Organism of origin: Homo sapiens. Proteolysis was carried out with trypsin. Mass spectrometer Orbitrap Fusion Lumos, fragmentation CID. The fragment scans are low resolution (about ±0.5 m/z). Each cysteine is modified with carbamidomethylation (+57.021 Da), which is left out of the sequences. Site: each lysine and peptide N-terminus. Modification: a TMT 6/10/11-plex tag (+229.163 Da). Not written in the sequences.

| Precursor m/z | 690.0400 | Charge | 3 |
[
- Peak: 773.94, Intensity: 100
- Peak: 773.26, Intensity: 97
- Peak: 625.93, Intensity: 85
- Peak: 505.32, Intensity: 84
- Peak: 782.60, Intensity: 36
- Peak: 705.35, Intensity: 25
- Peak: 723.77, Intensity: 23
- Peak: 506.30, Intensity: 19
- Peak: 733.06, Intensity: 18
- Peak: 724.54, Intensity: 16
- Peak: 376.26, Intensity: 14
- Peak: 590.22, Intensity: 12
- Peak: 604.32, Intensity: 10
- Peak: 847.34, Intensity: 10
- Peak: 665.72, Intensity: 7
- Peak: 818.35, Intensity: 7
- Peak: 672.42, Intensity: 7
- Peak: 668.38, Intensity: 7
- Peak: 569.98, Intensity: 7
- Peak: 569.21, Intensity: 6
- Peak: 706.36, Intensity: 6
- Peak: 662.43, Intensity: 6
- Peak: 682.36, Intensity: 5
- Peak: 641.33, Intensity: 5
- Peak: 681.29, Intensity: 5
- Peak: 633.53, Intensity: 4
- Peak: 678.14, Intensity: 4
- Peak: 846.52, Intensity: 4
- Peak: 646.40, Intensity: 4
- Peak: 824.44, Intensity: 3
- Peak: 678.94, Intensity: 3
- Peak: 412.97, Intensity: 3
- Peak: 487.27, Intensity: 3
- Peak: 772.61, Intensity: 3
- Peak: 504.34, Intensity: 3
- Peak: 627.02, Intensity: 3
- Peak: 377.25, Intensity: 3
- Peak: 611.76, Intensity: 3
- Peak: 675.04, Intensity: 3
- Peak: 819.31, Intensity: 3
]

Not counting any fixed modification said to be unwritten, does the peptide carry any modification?
Yes. Modification entry: phosphorylation on S1.

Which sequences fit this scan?
S(+79.97)QVEQQQLITVEK (almost certain, 99%)

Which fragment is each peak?
376.26 y1; 377.25 y1 iso1; 487.27 y2-H2O; 505.32 y2 or b6++; 569.21 b7++; 604.32 y3; 625.93 b8++; 682.36 b9++; 705.35 y4; 706.36 y4 iso1; 723.77 b10-H2O++; 733.06 b10++; 773.26 b11-H2O++; 782.60 b11++; 847.34 b12++